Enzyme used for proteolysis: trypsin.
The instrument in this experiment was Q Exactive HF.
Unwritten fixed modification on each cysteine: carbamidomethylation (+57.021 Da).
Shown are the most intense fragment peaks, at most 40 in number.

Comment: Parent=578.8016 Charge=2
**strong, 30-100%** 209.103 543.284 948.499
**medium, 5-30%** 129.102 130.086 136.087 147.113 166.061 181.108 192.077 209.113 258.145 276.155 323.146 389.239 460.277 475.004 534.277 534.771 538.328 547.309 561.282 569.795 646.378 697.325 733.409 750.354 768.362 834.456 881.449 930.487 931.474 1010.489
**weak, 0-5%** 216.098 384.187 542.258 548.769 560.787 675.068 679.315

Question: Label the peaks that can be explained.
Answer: y1-H2O = 129.102; y1-NH3 = 130.086; y1 = 147.113; a2 = 181.108; b2 = 209.103; NT internal = 216.098; y2-H2O = 258.145; y2 = 276.155; b3 = 323.146; y3 = 389.239; y4 = 460.277; y10-H2O 2+ = 534.277; y10-NH3 2+ = 534.771; y10 2+ = 543.284; y5 = 547.309; parent-H2O 2+ = 569.795; y6 = 646.378; b7-H2O = 679.315; b7 = 697.325; y7 = 733.409; b8-H2O = 750.354; b8 = 768.362; y8 = 834.456; b9 = 881.449; y9-H2O = 930.487; y9-NH3 = 931.474; y9 = 948.499; b10 = 1010.489

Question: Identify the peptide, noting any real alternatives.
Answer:
* AHNTSVSAIEK, 99%

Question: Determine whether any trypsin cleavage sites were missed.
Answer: Zero.

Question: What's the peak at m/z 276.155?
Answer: That peak, m/z 276.155, is y2: the last 2 residues (EK), charge 1+.